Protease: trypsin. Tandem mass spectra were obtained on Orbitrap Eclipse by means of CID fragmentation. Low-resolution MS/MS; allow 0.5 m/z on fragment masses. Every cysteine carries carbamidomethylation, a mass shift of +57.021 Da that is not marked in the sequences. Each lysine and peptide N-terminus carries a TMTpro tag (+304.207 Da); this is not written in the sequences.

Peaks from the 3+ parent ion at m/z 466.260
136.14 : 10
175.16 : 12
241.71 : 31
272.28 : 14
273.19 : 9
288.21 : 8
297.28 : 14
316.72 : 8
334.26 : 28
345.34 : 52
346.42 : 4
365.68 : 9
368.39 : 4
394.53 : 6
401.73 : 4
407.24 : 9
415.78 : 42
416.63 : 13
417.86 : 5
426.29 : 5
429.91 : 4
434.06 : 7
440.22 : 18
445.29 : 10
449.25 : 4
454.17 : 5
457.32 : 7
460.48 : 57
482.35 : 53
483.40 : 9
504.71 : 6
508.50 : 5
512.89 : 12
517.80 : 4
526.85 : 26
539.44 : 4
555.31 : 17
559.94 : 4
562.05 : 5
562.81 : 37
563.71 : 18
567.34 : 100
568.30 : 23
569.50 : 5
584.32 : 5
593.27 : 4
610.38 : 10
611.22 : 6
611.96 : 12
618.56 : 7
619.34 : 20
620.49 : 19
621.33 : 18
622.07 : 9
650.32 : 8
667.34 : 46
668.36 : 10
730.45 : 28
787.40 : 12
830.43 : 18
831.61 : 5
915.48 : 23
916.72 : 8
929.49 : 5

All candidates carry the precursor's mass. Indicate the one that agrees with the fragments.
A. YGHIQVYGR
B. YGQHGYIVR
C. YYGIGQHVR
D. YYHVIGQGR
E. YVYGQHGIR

Selected: E, YVYGQHGIR. The matched b and y ions number 5 for A, 4 for B, 5 for C, 4 for D and 18 for E.

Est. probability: 0.99
Annotation: y1 175.16; y2 288.21; y3 345.34; y4 482.35; y4^2 241.71; y5 610.38; y6 667.34; y6^2 334.26; y7 830.43; y7^2 415.78; y8 929.49; b2 567.34; b3 730.45; b4 787.40; b5 915.48; b6^2 526.85; b7^2 555.31; b8^2 611.96; y6-17 650.32; b5-18^2 449.25; b6-18^2 517.80; a1 440.22; a2 539.44; p-18^3 460.48; imm(Y) 136.14; y4 iso1 483.40; b2 iso1 568.30; y6 iso1 668.36; y7 iso1 831.61